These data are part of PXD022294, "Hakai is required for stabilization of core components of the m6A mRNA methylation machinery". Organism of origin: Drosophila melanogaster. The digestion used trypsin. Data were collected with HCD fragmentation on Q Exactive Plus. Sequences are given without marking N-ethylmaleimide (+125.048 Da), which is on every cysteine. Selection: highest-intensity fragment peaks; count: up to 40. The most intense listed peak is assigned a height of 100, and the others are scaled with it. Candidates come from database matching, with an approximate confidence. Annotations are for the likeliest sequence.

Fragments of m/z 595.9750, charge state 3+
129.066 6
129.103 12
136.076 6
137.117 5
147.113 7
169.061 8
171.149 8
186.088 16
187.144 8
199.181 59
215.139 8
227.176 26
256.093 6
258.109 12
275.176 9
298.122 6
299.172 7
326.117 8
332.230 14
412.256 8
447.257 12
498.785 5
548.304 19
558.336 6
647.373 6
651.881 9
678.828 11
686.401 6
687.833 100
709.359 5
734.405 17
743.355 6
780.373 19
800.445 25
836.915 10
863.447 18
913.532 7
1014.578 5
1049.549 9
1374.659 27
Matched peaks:
mz,ion
147.113,y1
332.230,y3
447.257,y4
548.304,y5
647.373,y6
734.405,y7
863.447,y8
1049.549,y10
1374.659,y12
687.833,y12²⁺
780.373,y14²⁺
836.915,y15²⁺
227.176,b2
412.256,b4
129.103,y1-H2O
678.828,y12-H2O²⁺
743.355,y13-NH3²⁺
199.181,a2
186.088,int(GQ)
298.122,int(PC-CO)
299.172,int(LGQ)
326.117,int(PC)
Top candidate: ILGQPCSVESVTN[+0.9840]GKK, probability 0.99
Chemical formula: C76H128N20O27S | Monoisotopic mass: 1784.8979 Da | Mass error: +3.0 ppm | Share of listed intensity explained: 74% | Cleavages seen: 11 of 15 | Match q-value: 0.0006 | Taxon: Drosophila melanogaster | Residues the ladder does not order: G3-Q4, P5-C6, S7-V8, G14-K15